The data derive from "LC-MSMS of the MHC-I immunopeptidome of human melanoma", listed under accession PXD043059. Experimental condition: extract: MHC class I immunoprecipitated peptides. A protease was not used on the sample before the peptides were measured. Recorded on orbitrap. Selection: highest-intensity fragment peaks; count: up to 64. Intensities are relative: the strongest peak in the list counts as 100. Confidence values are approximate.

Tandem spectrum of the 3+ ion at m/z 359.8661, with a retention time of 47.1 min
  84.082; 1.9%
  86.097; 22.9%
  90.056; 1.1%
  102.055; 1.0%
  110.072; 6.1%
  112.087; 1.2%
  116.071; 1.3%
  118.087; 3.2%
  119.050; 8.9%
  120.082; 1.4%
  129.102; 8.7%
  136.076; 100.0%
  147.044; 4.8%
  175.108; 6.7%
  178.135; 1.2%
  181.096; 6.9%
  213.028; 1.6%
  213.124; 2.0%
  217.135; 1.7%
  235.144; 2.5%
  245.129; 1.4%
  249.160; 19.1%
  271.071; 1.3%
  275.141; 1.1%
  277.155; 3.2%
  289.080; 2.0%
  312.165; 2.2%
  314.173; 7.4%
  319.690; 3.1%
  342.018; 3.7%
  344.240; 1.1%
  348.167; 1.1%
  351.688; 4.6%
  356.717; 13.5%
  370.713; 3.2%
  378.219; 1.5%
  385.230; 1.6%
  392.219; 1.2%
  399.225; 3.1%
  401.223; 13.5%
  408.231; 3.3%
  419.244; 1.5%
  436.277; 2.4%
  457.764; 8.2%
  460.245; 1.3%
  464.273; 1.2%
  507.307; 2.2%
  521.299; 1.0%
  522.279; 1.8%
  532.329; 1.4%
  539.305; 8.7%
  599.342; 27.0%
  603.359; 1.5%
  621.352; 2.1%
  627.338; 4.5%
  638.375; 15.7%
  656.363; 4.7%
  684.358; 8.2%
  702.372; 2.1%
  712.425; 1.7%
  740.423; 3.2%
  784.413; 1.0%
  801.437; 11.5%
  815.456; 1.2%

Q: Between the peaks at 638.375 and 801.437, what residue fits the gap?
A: The spacing of 163.062 matches tyrosine (Y), whose residue mass is 163.063.

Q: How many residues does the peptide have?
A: 9 amino acid residues.

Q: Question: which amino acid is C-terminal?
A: Valine, symbol V.

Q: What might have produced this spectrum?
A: YLYVRAHGV 99%

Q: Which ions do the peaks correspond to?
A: 118.087 [y1], 175.108 [y2], 312.165 [y3], 539.305 [y5], 638.375 [y6], 319.690 [y6++], 801.437 [y7], 401.223 [y7++], 457.764 [y8++], 277.155 [b2], 522.279 [y5-NH3], 621.352 [y6-NH3], 784.413 [y7-NH3], 249.160 [a2], 464.273 [internal VRAH], 532.329 [internal LYVR], 86.097 [L/I immonium], 110.072 [H immonium], 112.087 [R-NH3 immonium], 136.076 [Y immonium]